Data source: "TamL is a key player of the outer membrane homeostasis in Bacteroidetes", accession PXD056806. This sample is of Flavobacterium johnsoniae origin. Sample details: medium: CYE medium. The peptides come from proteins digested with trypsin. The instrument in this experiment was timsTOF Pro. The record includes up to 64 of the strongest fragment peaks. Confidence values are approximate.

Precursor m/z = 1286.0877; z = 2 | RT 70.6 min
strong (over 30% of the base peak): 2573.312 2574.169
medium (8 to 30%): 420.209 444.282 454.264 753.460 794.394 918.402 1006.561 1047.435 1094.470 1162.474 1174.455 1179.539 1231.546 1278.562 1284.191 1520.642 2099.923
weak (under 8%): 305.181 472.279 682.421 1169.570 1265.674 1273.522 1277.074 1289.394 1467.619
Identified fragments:
305.181	y3 +SAK
420.209	y4 +D
918.402	y8
1047.435	y9 +E
2099.923	y19
472.279	b5
682.421	b7 +PL
753.460	b8 +A
454.264	b5-18
444.282	a5
1277.074	precursor-18^2
Call: TIGLSPLADNADIENEGDYYDSAK
Assignment confidence: 0.90
PTMs: none
Formula: C110H167N27O44
Calculated mass: 2570.1660 Da
Mass error: -2.0 ppm
Share of listed intensity explained: 28%
Cleavages seen: 7 of 23
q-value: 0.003
Source protein: Outer membrane protein beta-barrel domain-containing protein (Fjoh_0125, A5FNR0)
Protein positions: 159-182
Observed mass: 2570.161 Da
Residues the ladder does not order: T1-S5, P6-L7, D9-N15, G17-Y20, S22-K24